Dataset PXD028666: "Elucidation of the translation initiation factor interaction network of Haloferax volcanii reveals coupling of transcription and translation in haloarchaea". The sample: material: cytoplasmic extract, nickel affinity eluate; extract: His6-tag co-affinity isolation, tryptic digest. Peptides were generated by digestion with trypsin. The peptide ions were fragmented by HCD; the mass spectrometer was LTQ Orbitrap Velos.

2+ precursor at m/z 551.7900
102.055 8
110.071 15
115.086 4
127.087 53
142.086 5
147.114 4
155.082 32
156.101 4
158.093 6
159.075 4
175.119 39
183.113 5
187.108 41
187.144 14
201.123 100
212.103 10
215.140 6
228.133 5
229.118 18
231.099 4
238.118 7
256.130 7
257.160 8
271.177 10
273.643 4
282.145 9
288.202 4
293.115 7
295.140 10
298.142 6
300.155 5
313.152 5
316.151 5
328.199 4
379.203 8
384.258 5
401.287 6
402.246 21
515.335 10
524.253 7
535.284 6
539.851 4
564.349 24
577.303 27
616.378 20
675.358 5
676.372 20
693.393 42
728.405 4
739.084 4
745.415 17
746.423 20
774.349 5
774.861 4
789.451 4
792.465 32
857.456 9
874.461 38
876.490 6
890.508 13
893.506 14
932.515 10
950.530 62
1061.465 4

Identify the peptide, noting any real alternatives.
DIEETLGAVR
Posterior probability: 99%

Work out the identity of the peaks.
a2 = 201.123, y1 = 175.119, y8 = 874.461, y4 = 402.246, y6 = 616.378, b2 = 229.118, y7 = 745.415, y5 = 515.335, E immonium = 102.055, y2-NH3 = 257.160, y1-NH3 = 158.093, int. GAV = 228.133, y3-NH3 = 328.199

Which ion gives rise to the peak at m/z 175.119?
Identity of m/z 175.119: y1 - the last residue (R), charge 1+.

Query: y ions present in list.
y1, y4, y5, y6, y7 and y8.

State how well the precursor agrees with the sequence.
Using the theoretical m/z of 551.7906, one obtains an error of -1.0 ppm.